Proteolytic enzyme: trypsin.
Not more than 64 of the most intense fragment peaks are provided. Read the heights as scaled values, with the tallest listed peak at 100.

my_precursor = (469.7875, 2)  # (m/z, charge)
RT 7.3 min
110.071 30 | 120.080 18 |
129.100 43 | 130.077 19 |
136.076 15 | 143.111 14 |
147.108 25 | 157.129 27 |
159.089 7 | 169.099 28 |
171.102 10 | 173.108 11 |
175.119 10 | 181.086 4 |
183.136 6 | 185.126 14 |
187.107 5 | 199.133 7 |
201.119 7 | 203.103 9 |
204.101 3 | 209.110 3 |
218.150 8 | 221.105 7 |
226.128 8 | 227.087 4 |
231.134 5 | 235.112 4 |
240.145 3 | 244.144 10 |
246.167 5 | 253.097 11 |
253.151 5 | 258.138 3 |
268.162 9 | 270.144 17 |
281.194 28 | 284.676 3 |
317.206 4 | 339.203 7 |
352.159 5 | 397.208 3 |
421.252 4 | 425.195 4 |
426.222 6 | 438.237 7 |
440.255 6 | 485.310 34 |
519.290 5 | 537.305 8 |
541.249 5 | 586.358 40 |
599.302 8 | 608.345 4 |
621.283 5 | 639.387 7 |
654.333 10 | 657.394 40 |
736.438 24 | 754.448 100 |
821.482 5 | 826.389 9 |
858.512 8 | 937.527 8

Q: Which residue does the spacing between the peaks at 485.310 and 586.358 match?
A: The spacing of 101.048 matches threonine (T), whose residue mass is 101.048.

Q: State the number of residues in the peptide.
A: It contains 10 residues.

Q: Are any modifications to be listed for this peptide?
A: No modification to report.

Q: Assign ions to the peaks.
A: 218.150 (y2 +AK) | 485.310 (y5 +PAV) | 586.358 (y6 +T) | 657.394 (y7 +A) | 754.448 (y8 +P) | 185.126 (b2 +LA) | 284.676 (y6-H2O++) | 639.387 (y7-H2O) | 736.438 (y8-H2O) | 270.144 (internal PAT) | 339.203 (internal PAVA) | 438.237 (internal PATPA) | 537.305 (internal PATPAV)

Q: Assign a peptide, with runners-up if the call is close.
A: LAPATPAVAK
Probability: 98%

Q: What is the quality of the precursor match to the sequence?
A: The deviation from the calculated m/z of 469.7871 is +0.8 ppm.